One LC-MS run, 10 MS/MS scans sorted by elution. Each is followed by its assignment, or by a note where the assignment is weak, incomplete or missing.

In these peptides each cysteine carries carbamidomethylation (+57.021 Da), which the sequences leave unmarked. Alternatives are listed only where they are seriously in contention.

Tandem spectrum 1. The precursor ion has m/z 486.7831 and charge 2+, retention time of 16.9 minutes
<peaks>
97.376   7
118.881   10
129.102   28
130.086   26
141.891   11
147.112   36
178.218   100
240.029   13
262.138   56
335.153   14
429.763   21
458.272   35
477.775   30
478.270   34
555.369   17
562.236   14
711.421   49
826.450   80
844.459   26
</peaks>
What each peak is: {"129.102": "y1-18", "130.086": "y1-17", "147.112": "y1", "262.138": "y2", "477.775": "parent-18^2", "478.270": "parent-17^2", "711.421": "b5", "826.450": "b6", "844.459": "y6"}
Leading candidate: KRSPK[+114.0429]DK
Est. probability: 0.50
Other possibilities: K[+114.0429]RSPKDK, probability 0.10

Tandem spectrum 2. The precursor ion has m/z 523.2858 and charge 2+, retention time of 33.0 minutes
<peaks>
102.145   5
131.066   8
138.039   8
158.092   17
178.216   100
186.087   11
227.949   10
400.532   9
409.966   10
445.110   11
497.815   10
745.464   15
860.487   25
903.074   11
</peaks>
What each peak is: {"158.092": "a2", "186.087": "b2", "745.464": "y6", "860.487": "y7"}
Leading candidate: NADGK[+114.0429]LSVK
Est. probability: 0.65
Other possibilities: NADGKLSVK[+114.0429], probability 0.10

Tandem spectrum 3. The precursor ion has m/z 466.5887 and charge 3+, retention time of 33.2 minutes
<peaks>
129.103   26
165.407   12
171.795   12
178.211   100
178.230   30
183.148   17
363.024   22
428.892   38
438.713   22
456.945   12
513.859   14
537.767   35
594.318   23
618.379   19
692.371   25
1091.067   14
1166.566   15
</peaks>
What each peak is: {"183.148": "a2", "428.892": "y11^3", "537.767": "y9^2", "594.318": "y10^2", "692.371": "y5"}
Leading candidate: LPISASHSSK[+114.0429]TR
Est. probability: 0.80

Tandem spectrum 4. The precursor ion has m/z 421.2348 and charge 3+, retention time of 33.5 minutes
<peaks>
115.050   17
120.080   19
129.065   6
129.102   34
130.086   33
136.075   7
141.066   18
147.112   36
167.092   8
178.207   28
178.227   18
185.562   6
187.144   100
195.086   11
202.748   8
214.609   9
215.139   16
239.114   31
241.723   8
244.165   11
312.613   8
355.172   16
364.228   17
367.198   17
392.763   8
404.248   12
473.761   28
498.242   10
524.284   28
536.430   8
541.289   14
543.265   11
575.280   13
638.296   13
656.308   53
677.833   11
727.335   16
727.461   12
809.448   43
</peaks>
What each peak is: {"129.102": "y1-18", "130.086": "y1-17", "136.075": "Imm-Y", "147.112": "y1", "187.144": "a2", "215.139": "b2", "404.248": "y4", "473.761": "y7^2", "524.284": "y8^2", "543.265": "internal HYK[+114.0429]", "809.448": "y6"}
Leading candidate: TLTHYK[+114.0429]SAVK
Est. probability: 0.90
Theoretical neutral mass: 1260.6826 Da; Cleavages seen: 5 of 9

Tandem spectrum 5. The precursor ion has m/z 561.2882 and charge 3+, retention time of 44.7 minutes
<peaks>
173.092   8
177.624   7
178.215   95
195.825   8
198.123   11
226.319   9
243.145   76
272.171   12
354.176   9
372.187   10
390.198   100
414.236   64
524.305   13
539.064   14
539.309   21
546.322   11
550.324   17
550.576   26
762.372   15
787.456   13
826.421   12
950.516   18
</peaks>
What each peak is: -
Leading candidate: no peptide assigned

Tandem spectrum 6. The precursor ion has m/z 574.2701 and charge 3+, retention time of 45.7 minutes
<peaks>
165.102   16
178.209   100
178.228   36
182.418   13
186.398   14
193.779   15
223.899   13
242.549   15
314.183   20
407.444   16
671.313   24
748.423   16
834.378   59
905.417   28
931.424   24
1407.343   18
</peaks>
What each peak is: -
Leading candidate: no peptide assigned

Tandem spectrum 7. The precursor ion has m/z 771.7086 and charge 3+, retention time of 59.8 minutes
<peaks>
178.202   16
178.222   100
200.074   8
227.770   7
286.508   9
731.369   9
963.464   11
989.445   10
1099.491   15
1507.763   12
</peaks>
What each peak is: -
Leading candidate: not identified

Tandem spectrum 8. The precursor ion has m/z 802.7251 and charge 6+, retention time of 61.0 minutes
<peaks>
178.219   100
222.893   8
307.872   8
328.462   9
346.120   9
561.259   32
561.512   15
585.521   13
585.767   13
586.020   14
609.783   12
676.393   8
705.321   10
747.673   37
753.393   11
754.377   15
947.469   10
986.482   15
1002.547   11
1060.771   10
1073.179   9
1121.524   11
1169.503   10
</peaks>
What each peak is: -
Leading candidate: no confident match

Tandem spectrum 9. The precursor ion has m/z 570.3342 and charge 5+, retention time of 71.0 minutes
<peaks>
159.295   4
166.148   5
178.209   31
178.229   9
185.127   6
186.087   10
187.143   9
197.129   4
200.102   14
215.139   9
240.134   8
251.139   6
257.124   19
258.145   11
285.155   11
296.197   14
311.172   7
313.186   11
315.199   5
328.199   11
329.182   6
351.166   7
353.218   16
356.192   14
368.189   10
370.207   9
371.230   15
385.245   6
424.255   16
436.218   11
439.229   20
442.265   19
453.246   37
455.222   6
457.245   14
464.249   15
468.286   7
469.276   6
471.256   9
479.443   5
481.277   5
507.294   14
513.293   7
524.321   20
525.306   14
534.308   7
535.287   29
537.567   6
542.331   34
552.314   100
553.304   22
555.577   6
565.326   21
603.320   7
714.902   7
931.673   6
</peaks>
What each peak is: {"296.197": "internal PVV", "311.172": "internal NPV", "424.255": "y7^2", "453.246": "b5-18", "471.256": "b5", "481.277": "y8^2", "534.308": "y4-18", "535.287": "y4-17", "552.314": "y4", "553.304": "b6-17"}
Leading candidate: KAVDGVVAVFYTVLTPLLNPVVYTLR
Est. probability: 0.60

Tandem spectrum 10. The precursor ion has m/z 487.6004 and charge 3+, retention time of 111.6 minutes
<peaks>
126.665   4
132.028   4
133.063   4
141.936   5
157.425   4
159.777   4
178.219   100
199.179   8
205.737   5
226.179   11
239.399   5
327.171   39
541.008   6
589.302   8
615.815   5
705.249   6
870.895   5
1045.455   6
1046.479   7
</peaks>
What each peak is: -
Leading candidate: unassigned

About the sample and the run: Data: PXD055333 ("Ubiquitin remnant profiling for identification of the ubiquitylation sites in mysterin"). The sample under study is from Homo sapiens. Experimental condition: strain: HEK293T; material: cells; genotype: mysterin RING finger mutant (H4014N) overexpression; extract: K-ε-GG ubiquitin remnant peptide enrichment. Proteolysis was carried out with trypsin. MS2 spectra: HCD, acquired on Orbitrap Fusion Lumos.